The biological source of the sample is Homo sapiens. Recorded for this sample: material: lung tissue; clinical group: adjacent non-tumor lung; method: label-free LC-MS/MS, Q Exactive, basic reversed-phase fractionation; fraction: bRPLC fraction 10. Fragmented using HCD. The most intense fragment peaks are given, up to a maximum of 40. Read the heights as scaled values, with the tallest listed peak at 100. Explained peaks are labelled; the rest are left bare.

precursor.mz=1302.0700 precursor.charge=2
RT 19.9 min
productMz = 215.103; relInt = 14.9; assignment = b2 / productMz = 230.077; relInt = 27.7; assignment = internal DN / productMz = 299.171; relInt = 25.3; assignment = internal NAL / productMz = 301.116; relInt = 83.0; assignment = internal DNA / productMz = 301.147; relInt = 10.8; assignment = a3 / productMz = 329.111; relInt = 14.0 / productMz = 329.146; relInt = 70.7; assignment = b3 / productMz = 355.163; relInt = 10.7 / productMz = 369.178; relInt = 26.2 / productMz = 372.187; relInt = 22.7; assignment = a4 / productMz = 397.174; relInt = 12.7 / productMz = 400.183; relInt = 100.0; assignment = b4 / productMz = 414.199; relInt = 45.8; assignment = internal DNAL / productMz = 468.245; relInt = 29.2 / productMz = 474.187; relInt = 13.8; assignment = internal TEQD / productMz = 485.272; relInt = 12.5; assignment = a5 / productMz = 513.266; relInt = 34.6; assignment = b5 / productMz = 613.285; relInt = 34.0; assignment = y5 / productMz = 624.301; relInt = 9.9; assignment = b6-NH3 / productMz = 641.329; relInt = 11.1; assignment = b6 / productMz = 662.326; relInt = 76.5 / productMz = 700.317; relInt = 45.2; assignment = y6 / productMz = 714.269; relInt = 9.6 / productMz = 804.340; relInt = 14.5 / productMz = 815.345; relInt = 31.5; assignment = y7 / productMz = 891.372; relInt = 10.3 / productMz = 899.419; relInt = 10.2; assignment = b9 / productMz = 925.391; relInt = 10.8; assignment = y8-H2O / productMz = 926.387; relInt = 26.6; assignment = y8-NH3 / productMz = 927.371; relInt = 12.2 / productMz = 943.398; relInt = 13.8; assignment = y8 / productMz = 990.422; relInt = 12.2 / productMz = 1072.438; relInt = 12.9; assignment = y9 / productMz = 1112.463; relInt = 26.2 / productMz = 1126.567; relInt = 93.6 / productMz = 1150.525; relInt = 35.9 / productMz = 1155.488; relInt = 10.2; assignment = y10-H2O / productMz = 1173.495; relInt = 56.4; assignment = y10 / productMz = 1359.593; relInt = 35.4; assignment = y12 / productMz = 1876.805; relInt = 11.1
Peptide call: VDNALQSGNSQESVTEQDSKDSTY picked at isotope +1
Confidence: medium, 75%
Also possible: VDNALQSGNSQ[Deamidated]ESVTEQDSKDSTY (very low, 10%); something unlisted (very low, 15%)
Neutral mass: 2602.125 Da (M+1 peak)